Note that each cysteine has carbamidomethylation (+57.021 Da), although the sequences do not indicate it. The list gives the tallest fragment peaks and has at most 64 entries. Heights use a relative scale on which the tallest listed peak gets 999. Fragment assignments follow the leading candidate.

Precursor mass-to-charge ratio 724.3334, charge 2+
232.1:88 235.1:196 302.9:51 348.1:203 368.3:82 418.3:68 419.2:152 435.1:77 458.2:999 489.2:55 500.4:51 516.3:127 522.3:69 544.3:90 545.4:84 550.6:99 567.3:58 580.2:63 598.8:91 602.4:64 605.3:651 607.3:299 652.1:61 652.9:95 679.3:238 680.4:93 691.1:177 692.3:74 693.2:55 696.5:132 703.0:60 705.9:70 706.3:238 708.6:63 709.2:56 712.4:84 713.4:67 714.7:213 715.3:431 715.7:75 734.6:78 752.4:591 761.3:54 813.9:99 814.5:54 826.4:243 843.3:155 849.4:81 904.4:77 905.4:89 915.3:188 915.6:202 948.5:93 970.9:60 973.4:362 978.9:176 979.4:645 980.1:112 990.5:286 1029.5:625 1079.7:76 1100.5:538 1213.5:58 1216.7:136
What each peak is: y2 at 232.1, y4 at 458.2, y5 at 605.3, y6 at 752.4, y7 at 915.6, y8 at 1029.5, y9 at 1100.5, y10 at 1213.5, y10++ at 607.3, b2 at 235.1, b3 at 348.1, b4 at 419.2, b6 at 696.5, b7 at 843.3, b8 at 990.5, b10 at 1216.7, b5-NH3 at 516.3, b6-NH3 at 679.3, b7-NH3 at 826.4, b8-NH3 at 973.4, precursor-H2O++ at 715.3, b6-NH3 M+1 at 680.4
Sequence: AYIANYM(ox)FPEGR (firm)
Modified residues: oxidation on M7; Chemical formula: C66H94N16O19S; Theoretical neutral mass: 1446.6602 Da; Explained intensity: 61%; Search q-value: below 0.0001; From protein: Malonyl-CoA:ACP transacylase (MAT) domain-containing protein (AB1Y20_014142, A0AB34IFB6); Position in protein: 323-334; Neutral mass: 1446.652 Da

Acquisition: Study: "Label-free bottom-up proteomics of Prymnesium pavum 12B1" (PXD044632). Sample from Prymnesium parvum. The peptides come from proteins digested with trypsin. Acquisition details: instrument Orbitrap Fusion, fragmentation CID. Fragment m/z values are accurate only to about 0.5.